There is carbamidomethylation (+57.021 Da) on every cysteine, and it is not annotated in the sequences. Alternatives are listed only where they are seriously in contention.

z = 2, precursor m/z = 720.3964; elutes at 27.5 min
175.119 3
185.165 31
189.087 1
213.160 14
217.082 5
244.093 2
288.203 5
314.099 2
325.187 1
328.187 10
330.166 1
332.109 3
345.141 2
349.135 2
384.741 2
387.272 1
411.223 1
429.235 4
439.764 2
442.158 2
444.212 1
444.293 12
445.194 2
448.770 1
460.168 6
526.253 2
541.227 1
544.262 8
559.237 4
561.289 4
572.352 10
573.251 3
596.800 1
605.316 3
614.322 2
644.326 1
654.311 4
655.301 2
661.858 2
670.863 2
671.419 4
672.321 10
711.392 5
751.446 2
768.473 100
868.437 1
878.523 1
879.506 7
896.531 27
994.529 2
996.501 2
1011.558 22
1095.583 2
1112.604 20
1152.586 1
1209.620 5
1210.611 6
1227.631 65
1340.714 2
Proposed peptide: VIDTDQPVQGVIR (99%)
PTMs: none; Elemental formula: C62H106N18O21; Theoretical neutral mass: 1438.7780 Da; Mass error: +0.2 ppm; Share of listed intensity explained: 95%; Bonds covered: 12 of 12; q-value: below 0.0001; Source protein: Alanine--tRNA ligase (alaS, A0A0D8FXD1); Taxon: Ferrimicrobium acidiphilum; Neutral mass: 1438.778 Da
Assigned peaks: y7 768.473 | y11 1227.631 | a2 185.165 | y8 896.531 | y9 1011.558 | y10 1112.604 | b2 213.160 | y4 444.293 | y5 572.352 | b6 672.321 | b3 328.187 | b5 544.262 | y8-NH3 879.506 | int DTDQ 460.168 | y11-NH3 1210.611 | y2 288.203 | prec-H2O^2 711.392 | int DT 217.082 | y11-H2O 1209.620 | b4 429.235 | y6 671.419 | b6-H2O 654.311 | y1 175.119 | y11-H2O^2 605.316 | int DTD 332.109 | int DQ 244.093 | int DTD-H2O 314.099 | b5-H2O 526.253 | y9-NH3 994.529 | int TDQ 345.141 | y12-H2O^2 661.858 | y11^2 614.322 | y7-NH3 751.446 | y7^2 384.741 | b9 996.501 | int IDTD 445.194 | y12 1340.714 | y12^2 670.863 | y10-NH3 1095.583 | y8^2 448.770 | int IDT 330.166 | a6 644.326 | b11 1152.586 | int DT-CO 189.087 | b8 868.437 | int QPV 325.187 | y3 387.272 | b4-H2O 411.223

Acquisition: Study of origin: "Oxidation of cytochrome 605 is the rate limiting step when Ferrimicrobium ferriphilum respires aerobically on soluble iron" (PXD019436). The sample was taken from Ferrimicrobium acidiphilum DSM 19497. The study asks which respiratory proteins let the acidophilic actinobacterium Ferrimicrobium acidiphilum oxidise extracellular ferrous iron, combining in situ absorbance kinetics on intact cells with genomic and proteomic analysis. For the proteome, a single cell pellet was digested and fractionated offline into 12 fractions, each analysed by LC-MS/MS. The sample: strain: DSM 19497; material: cells. The proteins had been digested by trypsin. Spectra from Orbitrap Fusion, fragmentation method HCD.